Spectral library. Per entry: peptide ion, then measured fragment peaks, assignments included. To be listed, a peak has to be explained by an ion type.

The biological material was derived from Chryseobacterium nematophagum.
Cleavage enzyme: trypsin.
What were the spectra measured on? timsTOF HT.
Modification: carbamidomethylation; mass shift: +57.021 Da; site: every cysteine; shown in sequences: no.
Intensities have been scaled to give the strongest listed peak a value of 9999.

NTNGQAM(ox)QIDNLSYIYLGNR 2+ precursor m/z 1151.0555
346.182 / 956 "y3"
459.268 / 574 "y4"
515.219 / 179 "b5"
622.331 / 1781 "y5"
716.268 / 109 "b7-NH3"
733.296 / 140 "b7"
735.409 / 706 "y6"
861.344 / 146 "b8"
898.481 / 311 "y7"
974.435 / 153 "b9"
985.513 / 195 "y8"
1212.637 / 136 "y10"
1327.662 / 139 "y11"
2086.006 / 256 "y18"
2187.037 / 247 "y19"
2301.096 / 9999 "precursor"
Reliability: 0.99